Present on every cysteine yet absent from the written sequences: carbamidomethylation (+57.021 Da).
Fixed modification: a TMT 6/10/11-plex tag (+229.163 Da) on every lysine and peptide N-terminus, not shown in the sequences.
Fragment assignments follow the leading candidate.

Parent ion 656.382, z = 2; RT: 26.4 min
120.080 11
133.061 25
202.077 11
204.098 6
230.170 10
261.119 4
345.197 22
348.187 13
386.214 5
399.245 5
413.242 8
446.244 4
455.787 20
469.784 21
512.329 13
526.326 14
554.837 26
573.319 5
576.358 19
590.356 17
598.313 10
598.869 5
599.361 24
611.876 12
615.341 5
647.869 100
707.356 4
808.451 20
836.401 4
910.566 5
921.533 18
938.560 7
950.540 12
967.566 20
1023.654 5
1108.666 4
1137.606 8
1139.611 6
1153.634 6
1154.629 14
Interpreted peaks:
133.061 y(1)
204.098 y(2)
261.119 y(3)
967.566 y(9)
345.197 b(1)
615.341 b(3)
413.242 b(5)^2+
938.560 b(6)
469.784 b(6)^2+
526.326 b(7)^2+
1108.666 b(8)
554.837 b(8)^2+
590.356 b(9)^2+
950.540 y(9)-17
598.313 b(3)-17
808.451 b(5)-17
921.533 b(6)-17
910.566 a(6)
647.869 p-17^2+
230.170 whole tag
Sequence: DNRPLLIGAN
Confidence in the match: very strong
Calculated monoisotopic mass: 1310.7509 Da
Matched intensity: 65%
Bond coverage: 7 of 9
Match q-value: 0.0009
Protein match: LD-carboxypeptidase (EU348_19180, A0A411DS46)
Location: 287-296
Cleavage: one end was not made by the enzyme
Order not shown by the fragments: N2-R3, P4-L5

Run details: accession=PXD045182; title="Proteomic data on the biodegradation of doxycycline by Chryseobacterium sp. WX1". Organism of origin: Chryseobacterium sp. P567. Sample conditions: strain: WX1; material: cells; time: 24 h; medium: doxycycline degradation medium. Proteins were proteolysed with trypsin. Instrument = Orbitrap Exploris 480; fragmentation = HCD.